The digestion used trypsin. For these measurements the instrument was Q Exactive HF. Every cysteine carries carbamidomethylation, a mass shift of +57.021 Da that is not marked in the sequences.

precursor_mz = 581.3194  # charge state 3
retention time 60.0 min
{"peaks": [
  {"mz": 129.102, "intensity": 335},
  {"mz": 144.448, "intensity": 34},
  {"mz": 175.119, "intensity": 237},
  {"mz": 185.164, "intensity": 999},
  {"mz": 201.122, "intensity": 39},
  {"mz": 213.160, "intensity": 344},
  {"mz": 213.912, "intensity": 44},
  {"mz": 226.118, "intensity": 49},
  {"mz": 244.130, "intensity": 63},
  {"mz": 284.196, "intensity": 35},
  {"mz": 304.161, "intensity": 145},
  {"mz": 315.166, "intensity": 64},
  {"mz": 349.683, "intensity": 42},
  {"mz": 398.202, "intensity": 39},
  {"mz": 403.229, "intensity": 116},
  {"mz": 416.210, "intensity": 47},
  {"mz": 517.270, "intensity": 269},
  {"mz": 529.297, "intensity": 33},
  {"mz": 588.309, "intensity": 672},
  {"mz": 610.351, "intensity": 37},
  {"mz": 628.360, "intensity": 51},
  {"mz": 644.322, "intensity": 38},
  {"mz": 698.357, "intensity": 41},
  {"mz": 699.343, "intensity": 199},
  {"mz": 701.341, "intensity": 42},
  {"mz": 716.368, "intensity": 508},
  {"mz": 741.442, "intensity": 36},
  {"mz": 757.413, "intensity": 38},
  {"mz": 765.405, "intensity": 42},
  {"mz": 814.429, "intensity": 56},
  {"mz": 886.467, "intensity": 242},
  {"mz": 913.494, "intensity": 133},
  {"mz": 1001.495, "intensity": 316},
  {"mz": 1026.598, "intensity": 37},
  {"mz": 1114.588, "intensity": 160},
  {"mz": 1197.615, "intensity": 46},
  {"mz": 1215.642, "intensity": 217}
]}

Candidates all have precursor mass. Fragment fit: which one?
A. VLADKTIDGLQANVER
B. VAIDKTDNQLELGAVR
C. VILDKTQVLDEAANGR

A, peptide VLADKTIDGLQANVER. Matched b and y ions stand at 17 for A, 5 for B and 3 for C.

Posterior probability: 99%
Fragment annotation:
185.164,a2
588.309,y5
716.368,y6
213.160,b2
1001.495,y9
517.270,y4
886.467,y8
175.119,y1
1215.642,y11
699.343,y6-NH3
1114.588,y10
304.161,y2
913.494,b9
403.229,y3
315.166,ADK internal
244.130,DK internal
628.360,b6
1197.615,y11-H2O
349.683,y6-H2O^2+
765.405,y14^2+
698.357,y6-H2O
1026.598,b10
610.351,b6-H2O
741.442,b7
284.196,b3